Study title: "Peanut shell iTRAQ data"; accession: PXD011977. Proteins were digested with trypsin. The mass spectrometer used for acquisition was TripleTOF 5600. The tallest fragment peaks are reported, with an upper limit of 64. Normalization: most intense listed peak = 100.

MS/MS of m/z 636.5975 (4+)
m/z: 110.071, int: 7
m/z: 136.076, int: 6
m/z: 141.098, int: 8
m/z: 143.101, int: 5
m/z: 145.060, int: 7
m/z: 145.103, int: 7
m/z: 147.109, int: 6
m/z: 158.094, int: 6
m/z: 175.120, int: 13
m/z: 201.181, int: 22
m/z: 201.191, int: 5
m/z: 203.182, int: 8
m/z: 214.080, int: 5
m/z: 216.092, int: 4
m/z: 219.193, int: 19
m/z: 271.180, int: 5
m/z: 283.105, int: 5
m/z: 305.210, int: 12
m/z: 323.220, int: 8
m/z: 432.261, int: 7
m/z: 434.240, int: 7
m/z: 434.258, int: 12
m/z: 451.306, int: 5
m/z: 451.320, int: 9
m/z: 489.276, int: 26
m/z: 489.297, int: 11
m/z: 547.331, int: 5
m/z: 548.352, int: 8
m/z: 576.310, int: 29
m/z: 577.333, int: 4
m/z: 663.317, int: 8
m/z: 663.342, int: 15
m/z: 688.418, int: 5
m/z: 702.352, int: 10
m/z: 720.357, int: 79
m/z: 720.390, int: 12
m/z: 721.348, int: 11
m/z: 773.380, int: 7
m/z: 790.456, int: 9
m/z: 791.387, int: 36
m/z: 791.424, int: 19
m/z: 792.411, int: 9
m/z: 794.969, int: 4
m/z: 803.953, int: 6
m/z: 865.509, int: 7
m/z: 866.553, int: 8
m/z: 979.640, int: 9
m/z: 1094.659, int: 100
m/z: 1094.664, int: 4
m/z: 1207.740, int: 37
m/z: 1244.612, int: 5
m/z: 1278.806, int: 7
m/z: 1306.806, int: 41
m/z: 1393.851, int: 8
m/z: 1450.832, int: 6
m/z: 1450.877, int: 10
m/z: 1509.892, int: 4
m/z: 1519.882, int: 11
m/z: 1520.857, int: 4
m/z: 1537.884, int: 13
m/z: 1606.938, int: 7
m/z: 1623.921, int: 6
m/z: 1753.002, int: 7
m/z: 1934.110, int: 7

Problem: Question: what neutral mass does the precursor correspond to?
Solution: By the relation M = (m/z − 1.00728) × 4, M is 2542.361 Da.

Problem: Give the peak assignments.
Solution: 145.060 -> int. SG | 158.094 -> y(1)-NH3 | 175.120 -> y(1) | 271.180 -> y(2)-NH3 | 305.210 -> whole tag | 432.261 -> y(4) | 434.258 -> b(1) | 489.276 -> y(5) | 576.310 -> y(6) | 663.342 -> y(7) | 688.418 -> b(7)-H2O^2 | 702.352 -> y(8)-H2O | 720.357 -> y(8) | 773.380 -> y(9)-H2O | 791.387 -> y(9) | 803.953 -> b(10)-H2O^2 | 866.553 -> b(2) | 979.640 -> b(3) | 1094.664 -> b(4) | 1207.740 -> b(5) | 1306.806 -> b(6) | 1393.851 -> b(7) | 1450.877 -> b(8) | 1519.882 -> b(9)-H2O | 1520.857 -> b(9)-NH3 | 1537.884 -> b(9) | 1606.938 -> b(10)-H2O | 1753.002 -> b(11)

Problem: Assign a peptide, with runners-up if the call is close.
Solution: (+304.21)-EK(+304.21)LDLVSGSSQAGSSGGSLR
How sure: high, 99%
Could also be: none

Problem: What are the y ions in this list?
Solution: y1, y4, y5, y6, y7, y8 and y9.